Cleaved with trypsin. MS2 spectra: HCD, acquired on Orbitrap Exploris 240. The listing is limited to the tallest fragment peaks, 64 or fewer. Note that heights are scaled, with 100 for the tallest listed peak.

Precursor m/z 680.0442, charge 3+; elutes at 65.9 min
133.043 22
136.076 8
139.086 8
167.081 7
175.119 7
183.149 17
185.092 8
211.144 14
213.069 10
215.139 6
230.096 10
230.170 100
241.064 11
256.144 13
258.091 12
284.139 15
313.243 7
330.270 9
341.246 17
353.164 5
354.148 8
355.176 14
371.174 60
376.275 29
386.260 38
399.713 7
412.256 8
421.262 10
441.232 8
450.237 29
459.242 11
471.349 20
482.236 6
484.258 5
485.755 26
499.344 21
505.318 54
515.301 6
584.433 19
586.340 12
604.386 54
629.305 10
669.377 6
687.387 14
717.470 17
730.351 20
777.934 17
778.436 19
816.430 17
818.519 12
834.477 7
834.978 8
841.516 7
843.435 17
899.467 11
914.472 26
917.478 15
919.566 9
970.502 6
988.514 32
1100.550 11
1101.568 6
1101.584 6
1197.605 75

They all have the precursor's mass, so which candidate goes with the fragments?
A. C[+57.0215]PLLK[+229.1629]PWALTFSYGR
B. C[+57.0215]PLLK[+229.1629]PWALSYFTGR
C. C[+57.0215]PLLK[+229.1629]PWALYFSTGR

It is A, C[+57.0215]PLLK[+229.1629]PWALTFSYGR. The matched b and y ions number 15 for A, 13 for B and 13 for C.

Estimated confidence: 0.99
Peak assignments: 230.170 (intact tag), 1197.605 (y_10), 371.174 (b_3), 914.472 (y_8), 133.043 (a_1), 730.351 (y_6), 778.436 (y_11^2 iso1), 584.433 (int(LLK[+229.1629])), 777.934 (y_11^2), 843.435 (y_7), 355.176 (int(PWA)), 258.091 (b_2), 1100.550 (y_9), 421.262 (b_5^2), 629.305 (y_5), 230.096 (a_2), 834.978 (y_12^2 iso1), 412.256 (b_5-H2O^2), 136.076 (imm(Y)), 175.119 (y_1), 834.477 (y_12^2), 841.516 (b_5), 482.236 (y_4), 353.164 (b_3-H2O), 484.258 (b_4)